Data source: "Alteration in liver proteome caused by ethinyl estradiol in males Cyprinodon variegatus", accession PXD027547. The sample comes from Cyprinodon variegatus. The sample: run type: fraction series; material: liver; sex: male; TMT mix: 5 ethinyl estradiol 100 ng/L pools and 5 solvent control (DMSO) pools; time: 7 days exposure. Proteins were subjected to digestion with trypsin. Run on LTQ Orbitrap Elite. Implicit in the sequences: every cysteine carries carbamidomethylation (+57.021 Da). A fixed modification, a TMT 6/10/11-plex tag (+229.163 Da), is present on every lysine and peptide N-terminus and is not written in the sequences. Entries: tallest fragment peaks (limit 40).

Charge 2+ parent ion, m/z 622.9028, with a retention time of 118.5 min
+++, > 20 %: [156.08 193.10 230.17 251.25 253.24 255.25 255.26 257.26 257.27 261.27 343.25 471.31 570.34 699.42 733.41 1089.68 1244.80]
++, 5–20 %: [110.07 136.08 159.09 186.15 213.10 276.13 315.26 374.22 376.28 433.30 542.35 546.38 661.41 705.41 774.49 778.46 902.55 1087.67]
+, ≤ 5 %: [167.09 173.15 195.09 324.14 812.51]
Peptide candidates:
- LQIDLGK - 0.99
Calculated mass: 1243.7906 Da
Matched intensity: 28%
Bond coverage: 6 of 6
Protein match: Lamin B2 (A0A3Q2CXX1)
Protein positions: 102-108
Protein's organism: Cyprinodon variegatus
Observed mass: 1243.791 Da
Labelled peaks: 230.17: intact tag; 315.26: a1; 343.25: b1; 376.28: y1; 433.30: y2; 471.31: b2; 546.38: y3; 661.41: y4; 699.42: b4; 774.49: y5; 812.51: b5; 902.55: y6; 1244.80: prec